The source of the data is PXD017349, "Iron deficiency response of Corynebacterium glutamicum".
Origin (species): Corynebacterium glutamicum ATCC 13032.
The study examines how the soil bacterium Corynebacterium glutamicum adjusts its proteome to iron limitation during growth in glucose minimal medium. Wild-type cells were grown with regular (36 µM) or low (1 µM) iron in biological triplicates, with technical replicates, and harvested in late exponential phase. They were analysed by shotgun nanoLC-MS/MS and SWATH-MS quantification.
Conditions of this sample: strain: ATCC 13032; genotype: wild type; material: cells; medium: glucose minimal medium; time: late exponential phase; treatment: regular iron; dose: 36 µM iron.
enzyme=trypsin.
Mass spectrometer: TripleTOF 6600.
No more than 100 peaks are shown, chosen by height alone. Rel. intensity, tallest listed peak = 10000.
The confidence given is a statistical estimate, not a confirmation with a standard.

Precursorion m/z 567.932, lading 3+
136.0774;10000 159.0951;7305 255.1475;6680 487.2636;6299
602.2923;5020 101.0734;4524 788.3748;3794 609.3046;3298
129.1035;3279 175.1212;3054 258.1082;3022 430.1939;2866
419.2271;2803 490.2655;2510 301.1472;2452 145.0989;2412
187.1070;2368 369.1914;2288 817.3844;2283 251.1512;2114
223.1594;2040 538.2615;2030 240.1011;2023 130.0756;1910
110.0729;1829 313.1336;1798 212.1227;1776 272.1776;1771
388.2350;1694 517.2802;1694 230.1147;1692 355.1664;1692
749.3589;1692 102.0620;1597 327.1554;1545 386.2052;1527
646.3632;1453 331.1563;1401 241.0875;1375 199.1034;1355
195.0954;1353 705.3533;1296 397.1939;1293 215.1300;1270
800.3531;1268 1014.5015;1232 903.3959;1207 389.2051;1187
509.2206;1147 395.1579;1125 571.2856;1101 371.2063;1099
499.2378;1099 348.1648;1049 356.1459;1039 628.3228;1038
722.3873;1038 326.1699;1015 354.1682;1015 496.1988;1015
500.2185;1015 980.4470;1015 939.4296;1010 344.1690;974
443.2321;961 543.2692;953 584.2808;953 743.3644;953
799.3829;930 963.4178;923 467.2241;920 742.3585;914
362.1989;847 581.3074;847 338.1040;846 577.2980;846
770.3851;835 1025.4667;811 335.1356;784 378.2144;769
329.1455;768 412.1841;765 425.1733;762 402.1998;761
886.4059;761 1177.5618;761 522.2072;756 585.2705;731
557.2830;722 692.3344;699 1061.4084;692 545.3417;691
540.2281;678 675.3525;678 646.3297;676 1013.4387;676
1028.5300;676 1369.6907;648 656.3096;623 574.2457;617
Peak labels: 175.1212 y(1)+ +R; 487.2636 y(4)+ +TNP; 602.2923 y(5)+ +D; 788.3748 y(6)+ +W; 903.3959 y(7)+ +D; 301.1472 b(3)+ +TAQ; 430.1939 b(4)+ +E; 543.2692 b(5)+ +I; 799.3829 b(7)+ +QQ; 255.1475 y(2)-NH3+; 369.1914 y(3)-NH3+; 584.2808 y(5)-H2O+; 585.2705 y(5)-NH3+; 1013.4387 y(8)-H2O+; 412.1841 b(4)-H2O+; 145.0989 a(2)+; 402.1998 a(4)+; 329.1455 internal AQE
ID: TAQEIQQDWDTNPR
How sure: very strong
Close rivals: none found
Modified residues: none; Formula: C71H108N22O27; Bond coverage: 8 of 13; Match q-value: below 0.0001; Source protein: Isocitrate lyase (aceA, P42449); Measured neutral mass: 1700.774 Da